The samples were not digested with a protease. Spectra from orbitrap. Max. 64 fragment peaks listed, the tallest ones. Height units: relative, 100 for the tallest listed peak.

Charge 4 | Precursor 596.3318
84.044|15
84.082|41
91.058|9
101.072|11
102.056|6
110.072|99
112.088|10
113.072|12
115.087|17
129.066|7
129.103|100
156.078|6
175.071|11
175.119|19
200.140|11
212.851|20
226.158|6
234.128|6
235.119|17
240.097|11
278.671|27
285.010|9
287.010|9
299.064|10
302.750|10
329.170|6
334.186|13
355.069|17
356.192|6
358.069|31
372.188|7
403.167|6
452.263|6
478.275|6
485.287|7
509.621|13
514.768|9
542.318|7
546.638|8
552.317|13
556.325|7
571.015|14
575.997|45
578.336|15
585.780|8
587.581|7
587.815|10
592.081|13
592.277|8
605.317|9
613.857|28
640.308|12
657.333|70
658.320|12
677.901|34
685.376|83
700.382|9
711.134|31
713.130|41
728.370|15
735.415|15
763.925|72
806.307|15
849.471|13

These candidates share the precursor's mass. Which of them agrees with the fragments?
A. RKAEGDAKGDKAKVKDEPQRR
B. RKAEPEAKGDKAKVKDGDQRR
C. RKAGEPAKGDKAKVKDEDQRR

Best fit: A
Matching b and y ions: 16 for A, 3 for B and 2 for C.

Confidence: 99%
Fragment ions:
imm E-H2O: 84.044
imm K-NH3: 84.082
imm Q: 101.072
imm E: 102.056
imm R-NH3: 112.088
y1: 175.119
internal-KA: 200.140
y4(2+): 278.671
b6(2+): 329.170
y5-H2O(2+): 334.186
internal-GDAK: 372.188
b4: 485.287
y13(3+): 509.621
y14(3+): 552.317
y15(3+): 575.997
y9(2+): 578.336
precursor-NH3(4+): 592.081
b12-H2O(2+): 605.317
y10(2+): 613.857
b6-NH3: 640.308
b6: 657.333
y11(2+): 677.901
y5: 685.376
b7: 728.370
y12(2+): 735.415
y13(2+): 763.925
b16(2+): 849.471